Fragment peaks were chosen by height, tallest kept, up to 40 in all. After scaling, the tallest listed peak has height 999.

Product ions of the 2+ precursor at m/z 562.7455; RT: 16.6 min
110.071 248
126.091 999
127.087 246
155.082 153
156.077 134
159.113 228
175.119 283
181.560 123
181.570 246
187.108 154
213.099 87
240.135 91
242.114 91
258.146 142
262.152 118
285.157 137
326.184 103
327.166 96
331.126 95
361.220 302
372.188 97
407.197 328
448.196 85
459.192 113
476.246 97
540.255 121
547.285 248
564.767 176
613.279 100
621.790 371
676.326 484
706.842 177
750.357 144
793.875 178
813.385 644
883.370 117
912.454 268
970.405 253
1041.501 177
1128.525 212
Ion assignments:
110.07 imm H
127.09 a2
155.08 b2
156.08 y1
213.10 y2
242.11 b3
326.18 y3
883.37 y8
970.41 y9
Peptide candidates:
  GPSSDSMHLGH: moderate, 75%
Observed mass: 1123.476 Da

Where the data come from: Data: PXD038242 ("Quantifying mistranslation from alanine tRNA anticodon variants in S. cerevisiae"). The biological material was derived from Saccharomyces cerevisiae. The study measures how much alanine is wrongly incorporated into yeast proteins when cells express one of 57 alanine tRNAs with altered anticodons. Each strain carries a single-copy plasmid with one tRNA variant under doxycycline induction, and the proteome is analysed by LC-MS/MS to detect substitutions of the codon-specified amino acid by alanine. Experimental condition: material: cells; medium: medium lacking leucine and uracil. For digestion, trypsin was used. Instrument used: Orbitrap Eclipse. Fragmentation used: HCD.